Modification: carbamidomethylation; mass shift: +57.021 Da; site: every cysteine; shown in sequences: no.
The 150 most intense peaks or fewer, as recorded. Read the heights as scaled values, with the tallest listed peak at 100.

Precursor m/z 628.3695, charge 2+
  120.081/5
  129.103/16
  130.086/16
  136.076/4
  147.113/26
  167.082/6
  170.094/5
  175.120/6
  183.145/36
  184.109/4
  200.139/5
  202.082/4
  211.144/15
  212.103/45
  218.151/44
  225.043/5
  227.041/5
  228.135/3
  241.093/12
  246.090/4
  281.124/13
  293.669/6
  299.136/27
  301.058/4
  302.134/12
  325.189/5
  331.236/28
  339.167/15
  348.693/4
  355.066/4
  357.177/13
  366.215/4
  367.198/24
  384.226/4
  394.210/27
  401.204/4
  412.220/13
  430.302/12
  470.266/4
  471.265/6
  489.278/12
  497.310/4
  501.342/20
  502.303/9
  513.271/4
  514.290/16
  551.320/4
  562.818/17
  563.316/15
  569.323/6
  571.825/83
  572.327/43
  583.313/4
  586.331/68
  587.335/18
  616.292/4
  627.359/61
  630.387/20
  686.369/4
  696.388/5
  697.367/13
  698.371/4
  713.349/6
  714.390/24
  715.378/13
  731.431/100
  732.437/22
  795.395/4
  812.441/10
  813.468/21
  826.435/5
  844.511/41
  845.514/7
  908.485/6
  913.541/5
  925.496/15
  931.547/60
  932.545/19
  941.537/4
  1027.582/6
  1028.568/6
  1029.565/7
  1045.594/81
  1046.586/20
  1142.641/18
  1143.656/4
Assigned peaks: 147.113 y1+ +K, 218.151 y2+ +A, 331.236 y3+ +L, 430.302 y4+ +V, 501.342 y5+ +A, 630.387 y6+ +E, 731.431 y7+ +T, 366.215 y7++, 844.511 y8+ +I, 931.547 y9+ +S, 1045.594 y10+ +N, 1142.641 y11+ +P, 571.825 y11++, 211.144 b2+ +LP, 325.189 b3+ +N, 412.220 b4+ +S, 826.435 b8+, 925.496 b9+ +V, 129.103 y1-H2O+, 130.086 y1-NH3+, 200.139 y2-H2O+, 714.390 y7-NH3+, 913.541 y9-H2O+, 1027.582 y10-H2O+, 1028.568 y10-NH3+, 514.290 y10-H2O++, 562.818 y11-H2O++, 394.210 b4-H2O+, 908.485 b9-NH3+, 384.226 a4+, 184.109 int. PN-CO, 202.082 int. NS, 212.103 int. PN, 281.124 int. PNS-H2O, 299.136 int. PNS, 302.134 int. TEA, 401.204 int. TEAV, 513.271 int. PNSIT, 563.316 y11-H2O++ 13C, 572.327 y11++ 13C, 732.437 y7+ 13C, 845.514 y8+ 13C, 932.545 y9+ 13C, 1029.565 y10-NH3+ 13C
Proposed peptides:
1. LPNSITEAVLAK [confident, 99%]
Modifications: none; Formula: C56H98N14O18; Calculated mass: 1254.7184 Da; Mass error: +4.8 ppm; Matched intensity: 67%; Cleavages seen: 11 of 11; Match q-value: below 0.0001; From protein: Cytochrome b (petB, Q57BX5); Protein's organism: Brucella abortus; Measured neutral mass: 1254.724 Da

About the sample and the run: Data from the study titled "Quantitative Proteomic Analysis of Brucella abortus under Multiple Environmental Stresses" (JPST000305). The specimen is from Brucella abortus. Conditions of this sample: strain: 104-M; material: cells. Proteolysis: trypsin. Spectra were acquired on Q Exactive.